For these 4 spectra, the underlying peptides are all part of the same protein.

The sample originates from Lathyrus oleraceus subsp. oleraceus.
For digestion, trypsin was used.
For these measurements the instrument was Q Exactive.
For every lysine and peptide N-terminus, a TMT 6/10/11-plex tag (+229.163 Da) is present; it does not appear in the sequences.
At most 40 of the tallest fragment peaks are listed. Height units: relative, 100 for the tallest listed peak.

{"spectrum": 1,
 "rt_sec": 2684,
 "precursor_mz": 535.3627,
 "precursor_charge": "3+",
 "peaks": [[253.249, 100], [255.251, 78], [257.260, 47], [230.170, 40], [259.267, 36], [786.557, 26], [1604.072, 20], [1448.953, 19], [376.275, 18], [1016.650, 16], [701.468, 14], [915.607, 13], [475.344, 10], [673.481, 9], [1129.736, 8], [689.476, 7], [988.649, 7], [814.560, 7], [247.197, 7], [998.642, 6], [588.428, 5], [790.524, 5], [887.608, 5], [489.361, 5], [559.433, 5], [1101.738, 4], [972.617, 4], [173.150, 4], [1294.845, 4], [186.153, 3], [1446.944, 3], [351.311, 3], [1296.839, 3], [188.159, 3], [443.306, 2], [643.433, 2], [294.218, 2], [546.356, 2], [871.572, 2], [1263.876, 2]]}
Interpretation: KNITTLVK
ID confidence: secure, 99%
Not ruled out: none
Peak assignments: [(230.170, "intact tag"), (786.557, "a(3)"), (1604.072, "precursor"), (376.275, "y(1)"), (1016.650, "b(5)"), (701.468, "b(2)"), (915.607, "b(4)"), (475.344, "y(2)"), (673.481, "a(2)"), (1129.736, "b(6)"), (689.476, "y(4)"), (988.649, "a(5)"), (814.560, "b(3)"), (998.642, "b(5)-18"), (588.428, "y(3)"), (790.524, "y(5)"), (887.608, "a(4)"), (559.433, "a(1)"), (1101.738, "a(6)"), (443.306, "y(6)-18^2"), (294.218, "b(1)^2")]

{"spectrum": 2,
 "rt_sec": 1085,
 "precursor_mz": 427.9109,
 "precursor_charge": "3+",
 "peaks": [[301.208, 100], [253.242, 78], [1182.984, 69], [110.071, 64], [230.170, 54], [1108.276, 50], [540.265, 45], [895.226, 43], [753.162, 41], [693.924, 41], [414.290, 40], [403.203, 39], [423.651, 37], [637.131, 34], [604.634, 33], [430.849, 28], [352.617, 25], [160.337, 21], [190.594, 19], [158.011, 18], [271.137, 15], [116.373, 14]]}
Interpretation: AISQLHNNR
ID confidence: probable, 95%
Not ruled out: none
Peak assignments: [(301.208, "b(1)"), (110.071, "H immonium"), (230.170, "intact tag"), (540.265, "y(4)"), (414.290, "b(2)"), (403.203, "y(3)")]

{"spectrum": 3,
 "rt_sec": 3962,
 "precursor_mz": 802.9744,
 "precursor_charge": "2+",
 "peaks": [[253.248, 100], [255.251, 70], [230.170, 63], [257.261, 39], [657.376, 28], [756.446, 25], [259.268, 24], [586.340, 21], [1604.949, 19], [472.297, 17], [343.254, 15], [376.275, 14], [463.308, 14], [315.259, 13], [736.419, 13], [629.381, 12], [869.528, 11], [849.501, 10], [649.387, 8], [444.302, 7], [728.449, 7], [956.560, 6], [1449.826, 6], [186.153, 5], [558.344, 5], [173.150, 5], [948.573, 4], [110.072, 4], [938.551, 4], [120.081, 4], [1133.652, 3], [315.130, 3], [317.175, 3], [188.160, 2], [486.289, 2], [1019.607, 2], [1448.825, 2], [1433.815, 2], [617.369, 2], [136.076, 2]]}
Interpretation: LENAVLSWSK
ID confidence: secure, 99%
Not ruled out: none
Peak assignments: [(230.170, "intact tag"), (657.376, "b(4)"), (756.446, "b(5)"), (586.340, "b(3)"), (1604.949, "precursor"), (472.297, "b(2)"), (343.254, "b(1)"), (376.275, "y(1)"), (463.308, "y(2)"), (315.259, "a(1)"), (736.419, "y(4)"), (629.381, "a(4)"), (869.528, "b(6)"), (849.501, "y(5)"), (649.387, "y(3)"), (444.302, "a(2)"), (728.449, "a(5)"), (956.560, "b(7)"), (558.344, "a(3)"), (948.573, "y(6)"), (938.551, "b(7)-18"), (1133.652, "y(8)"), (315.130, "int(ENA)"), (1019.607, "y(7)")]

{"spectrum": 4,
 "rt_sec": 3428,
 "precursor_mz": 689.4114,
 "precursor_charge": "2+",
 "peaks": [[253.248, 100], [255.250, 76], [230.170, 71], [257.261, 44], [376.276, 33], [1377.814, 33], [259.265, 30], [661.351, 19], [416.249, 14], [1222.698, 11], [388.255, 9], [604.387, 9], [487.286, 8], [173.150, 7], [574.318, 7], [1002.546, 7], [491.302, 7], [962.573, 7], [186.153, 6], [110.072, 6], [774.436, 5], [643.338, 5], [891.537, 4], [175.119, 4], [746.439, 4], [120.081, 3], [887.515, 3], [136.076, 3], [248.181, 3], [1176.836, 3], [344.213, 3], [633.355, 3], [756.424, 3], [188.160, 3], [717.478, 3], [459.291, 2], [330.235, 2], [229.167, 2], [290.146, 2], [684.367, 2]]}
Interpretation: WASSIIDK
ID confidence: secure, 99%
Not ruled out: none
Peak assignments: [(230.170, "intact tag"), (376.276, "y(1)"), (1377.814, "precursor"), (661.351, "b(4)"), (416.249, "b(1)"), (388.255, "a(1)"), (604.387, "y(3)"), (487.286, "b(2)"), (574.318, "b(3)"), (1002.546, "b(7)"), (491.302, "y(2)"), (962.573, "y(7)"), (774.436, "b(5)"), (643.338, "b(4)-18"), (891.537, "y(6)"), (746.439, "a(5)"), (887.515, "b(6)"), (633.355, "a(4)"), (756.424, "b(5)-18"), (717.478, "y(4)"), (459.291, "a(2)")]

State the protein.
Sucrose-phosphate synthase (KIW84_041248, A0A9D4X7K4, Pisum sativum).

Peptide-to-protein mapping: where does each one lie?
KNITTLVK (495-502), LENAVLSWSK (742-751), WASSIIDK (893-900), AISQLHNNR (1018-1026).

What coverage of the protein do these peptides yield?
The peptides cover 35 of the 1065 residues, i.e. 3%.